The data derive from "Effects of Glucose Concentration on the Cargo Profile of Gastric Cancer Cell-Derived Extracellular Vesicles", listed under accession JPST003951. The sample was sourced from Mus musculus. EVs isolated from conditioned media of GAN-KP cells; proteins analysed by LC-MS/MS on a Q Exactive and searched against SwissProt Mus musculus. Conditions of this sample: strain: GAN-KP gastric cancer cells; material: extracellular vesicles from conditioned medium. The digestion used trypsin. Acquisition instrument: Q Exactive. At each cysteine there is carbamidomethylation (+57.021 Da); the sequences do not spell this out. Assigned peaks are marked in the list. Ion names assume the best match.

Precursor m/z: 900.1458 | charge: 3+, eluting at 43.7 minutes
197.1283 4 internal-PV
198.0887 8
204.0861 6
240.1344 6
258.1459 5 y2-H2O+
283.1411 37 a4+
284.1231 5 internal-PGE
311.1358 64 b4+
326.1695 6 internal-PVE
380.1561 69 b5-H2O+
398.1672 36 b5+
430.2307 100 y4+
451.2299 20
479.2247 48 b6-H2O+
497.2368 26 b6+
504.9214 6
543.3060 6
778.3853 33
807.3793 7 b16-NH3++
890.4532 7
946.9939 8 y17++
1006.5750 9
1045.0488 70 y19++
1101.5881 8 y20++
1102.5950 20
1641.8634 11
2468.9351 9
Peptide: [Gln->pyro-Glu]-QAGASVLPVETEAQEHVVAQKLPGEK (prob. 90%)
Modifications: cyclisation to pyroglutamate on the N-terminus
Elemental formula: C118H192N32O40
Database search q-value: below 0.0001
Organism: Mus musculus
Neutral mass: 2697.416 Da
Residues the ladder does not order: Q1-A4, P8-V9, E10-L22, P23-K26